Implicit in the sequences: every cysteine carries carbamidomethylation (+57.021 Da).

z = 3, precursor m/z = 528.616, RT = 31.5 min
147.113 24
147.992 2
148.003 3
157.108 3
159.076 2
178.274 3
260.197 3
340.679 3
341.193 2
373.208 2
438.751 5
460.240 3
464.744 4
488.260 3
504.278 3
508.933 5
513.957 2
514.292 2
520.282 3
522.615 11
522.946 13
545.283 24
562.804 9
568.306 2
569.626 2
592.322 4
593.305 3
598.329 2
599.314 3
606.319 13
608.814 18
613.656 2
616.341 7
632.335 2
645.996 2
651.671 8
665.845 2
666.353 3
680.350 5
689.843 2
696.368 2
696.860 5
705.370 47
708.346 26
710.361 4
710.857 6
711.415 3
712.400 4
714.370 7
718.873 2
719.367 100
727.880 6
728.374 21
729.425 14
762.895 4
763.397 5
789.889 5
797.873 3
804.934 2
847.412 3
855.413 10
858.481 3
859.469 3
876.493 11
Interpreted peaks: 147.113 = y1, 373.208 = y3, 460.240 = y4, 616.341 = y5, 729.425 = y6, 876.493 = y7, 438.751 = y7 2+, 520.282 = y8 2+, 665.845 = y11 2+, 714.370 = y12 2+, 341.193 = b3, 488.260 = b4, 545.283 = b5, 708.346 = b6, 855.413 = b7, 562.804 = b9 2+, 606.319 = b10 2+, 719.367 = b12 2+, 598.329 = y5-H2O, 599.314 = y5-NH3, 711.415 = y6-H2O, 712.400 = y6-NH3, 858.481 = y7-H2O, 859.469 = y7-NH3, 705.370 = y12-H2O 2+, 710.361 = b12-H2O 2+, 710.857 = b12-NH3 2+, 680.350 = a6, 522.615 = precursor-H2O 3+, 522.946 = precursor-H2O 3+ isotope
Call: RPSFGYFIRSPEK
Estimated confidence: almost certain
Modifications: none | Molecular formula: C74H110N20O19 | Calculated monoisotopic mass: 1582.8256 Da | Bonds covered: 11 of 12 | Protein match: Centrosomal protein of 192 kDa (CEP192, Q8TEP8) | Position in protein: 603-615 | Species: Homo sapiens | Neutral mass: 1582.826 Da

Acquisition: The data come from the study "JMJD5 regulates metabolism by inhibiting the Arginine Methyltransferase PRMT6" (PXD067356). The study covers Homo sapiens and Mus musculus. The peptides come from proteins digested with trypsin. Peptides were fragmented with HCD and the spectra were recorded on Orbitrap Fusion Lumos.